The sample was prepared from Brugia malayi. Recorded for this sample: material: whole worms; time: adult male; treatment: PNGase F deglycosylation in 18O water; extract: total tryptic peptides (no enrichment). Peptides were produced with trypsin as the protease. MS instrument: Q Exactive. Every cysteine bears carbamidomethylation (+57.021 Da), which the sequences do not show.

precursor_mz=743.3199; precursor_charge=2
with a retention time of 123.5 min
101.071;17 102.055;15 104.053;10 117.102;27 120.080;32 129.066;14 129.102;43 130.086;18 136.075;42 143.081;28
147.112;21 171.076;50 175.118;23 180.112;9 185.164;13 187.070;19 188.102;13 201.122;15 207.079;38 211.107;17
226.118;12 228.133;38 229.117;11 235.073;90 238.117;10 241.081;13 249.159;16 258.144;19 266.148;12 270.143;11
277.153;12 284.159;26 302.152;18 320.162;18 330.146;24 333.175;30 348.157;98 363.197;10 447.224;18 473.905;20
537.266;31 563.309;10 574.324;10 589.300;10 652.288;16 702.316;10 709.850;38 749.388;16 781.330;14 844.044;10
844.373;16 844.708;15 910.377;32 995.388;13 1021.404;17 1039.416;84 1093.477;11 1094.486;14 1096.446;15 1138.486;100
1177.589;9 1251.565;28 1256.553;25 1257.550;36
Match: M(ox)SIVEEEDGFGEK
ID confidence: strong, 90%
Formula: C62H96N14O26S
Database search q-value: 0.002
Marked peaks:
| m/z | ion |
|---|---|
| 102.055 | imm(E) |
| 104.053 | imm(M) |
| 120.080 | imm(F) |
| 129.102 | y1-H2O |
| 130.086 | y1-NH3 |
| 147.112 | y1 |
| 171.076 | b2-CH4SO |
| 187.070 | internal GE |
| 201.122 | internal SI |
| 207.079 | a2 |
| 211.107 | internal VE-H2O |
| 229.117 | internal VE |
| 235.073 | b2 |
| 258.144 | y2-H2O |
| 284.159 | b3-CH4SO |
| 320.162 | a3 |
| 330.146 | b3-H2O |
| 333.175 | y3 |
| 348.157 | b3 |
| 447.224 | b4 |
| 537.266 | y5 |
| 652.288 | y6 |
| 781.330 | y7 |
| 910.377 | y8 |
| 1021.404 | y9-H2O |
| 1039.416 | y9 |
| 1138.486 | y10 |
| 1251.565 | y11 |